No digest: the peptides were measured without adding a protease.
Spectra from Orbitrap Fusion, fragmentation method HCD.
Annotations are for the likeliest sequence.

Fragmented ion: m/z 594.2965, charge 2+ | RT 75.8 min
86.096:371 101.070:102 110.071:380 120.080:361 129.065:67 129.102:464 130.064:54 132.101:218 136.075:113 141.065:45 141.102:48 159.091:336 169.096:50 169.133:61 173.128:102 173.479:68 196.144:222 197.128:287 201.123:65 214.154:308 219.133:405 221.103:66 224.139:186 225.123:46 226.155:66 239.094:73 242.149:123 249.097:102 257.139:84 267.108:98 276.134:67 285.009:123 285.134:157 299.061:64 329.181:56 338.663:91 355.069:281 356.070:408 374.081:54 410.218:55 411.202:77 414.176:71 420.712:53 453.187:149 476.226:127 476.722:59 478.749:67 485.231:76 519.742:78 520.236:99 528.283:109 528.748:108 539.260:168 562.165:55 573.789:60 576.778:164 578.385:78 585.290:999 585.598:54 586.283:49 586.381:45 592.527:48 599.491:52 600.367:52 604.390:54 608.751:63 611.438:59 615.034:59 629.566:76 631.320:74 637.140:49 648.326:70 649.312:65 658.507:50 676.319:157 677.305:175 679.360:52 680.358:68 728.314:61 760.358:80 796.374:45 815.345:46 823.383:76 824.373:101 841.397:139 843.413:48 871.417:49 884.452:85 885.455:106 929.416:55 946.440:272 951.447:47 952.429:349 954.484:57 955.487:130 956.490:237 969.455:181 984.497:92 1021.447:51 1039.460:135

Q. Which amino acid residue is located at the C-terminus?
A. Leucine or isoleucine, L/I.

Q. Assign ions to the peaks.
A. [(132.101, "y1"), (219.133, "y2"), (631.320, "y5"), (760.358, "y6"), (946.440, "y7"), (242.149, "b2"), (841.397, "b6"), (969.455, "b7"), (485.231, "b7++"), (528.748, "b8++"), (201.123, "y2-H2O"), (329.181, "y3-H2O"), (929.416, "y7-NH3"), (224.139, "b2-H2O"), (225.123, "b2-NH3"), (410.218, "b3-H2O"), (411.202, "b3-NH3"), (539.260, "b4-H2O"), (676.319, "b5-H2O"), (677.305, "b5-NH3"), (338.663, "b5-H2O++"), (823.383, "b6-H2O"), (824.373, "b6-NH3"), (951.447, "b7-H2O"), (952.429, "b7-NH3"), (476.226, "b7-H2O++"), (476.722, "b7-NH3++"), (1039.460, "b8-NH3"), (519.742, "b8-H2O++"), (520.236, "b8-NH3++"), (101.070, "a1"), (214.154, "a2"), (585.290, "parent-H2O++"), (249.097, "internal EH-H2O"), (257.139, "internal HF-CO"), (267.108, "internal EH"), (276.134, "internal FQ"), (285.134, "internal HF"), (414.176, "internal EHF"), (453.187, "internal WEH"), (86.096, "imm L/I"), (110.071, "imm H"), (120.080, "imm F"), (159.091, "imm W")]

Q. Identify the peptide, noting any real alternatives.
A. QLWEHFQSL
Assignment confidence: 0.99
Close rivals: none found